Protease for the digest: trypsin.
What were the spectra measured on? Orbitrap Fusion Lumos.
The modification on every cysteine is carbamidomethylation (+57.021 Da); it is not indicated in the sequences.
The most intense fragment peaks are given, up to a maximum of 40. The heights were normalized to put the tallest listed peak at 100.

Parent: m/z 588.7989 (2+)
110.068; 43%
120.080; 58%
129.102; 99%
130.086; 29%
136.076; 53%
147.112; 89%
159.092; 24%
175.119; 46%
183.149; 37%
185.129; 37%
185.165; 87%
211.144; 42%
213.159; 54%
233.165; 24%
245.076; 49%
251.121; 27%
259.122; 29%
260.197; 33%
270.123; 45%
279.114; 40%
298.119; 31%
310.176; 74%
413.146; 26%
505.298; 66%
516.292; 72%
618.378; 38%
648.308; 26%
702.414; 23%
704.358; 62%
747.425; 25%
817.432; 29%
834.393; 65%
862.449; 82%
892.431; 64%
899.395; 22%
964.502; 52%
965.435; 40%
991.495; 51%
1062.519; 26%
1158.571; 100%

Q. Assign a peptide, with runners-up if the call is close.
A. QWDEISSALK [0.99]

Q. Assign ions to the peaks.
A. y1-H2O = 129.102, y1-NH3 = 130.086, y1 = 147.112, immonium W = 159.092, y2 = 260.197, b2-NH3 = 298.119, b3-NH3 = 413.146, y5 = 505.298, y6 = 618.378, y7 = 747.425, y8 = 862.449, b8-H2O = 899.395

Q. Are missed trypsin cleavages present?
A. Missed sites: 0.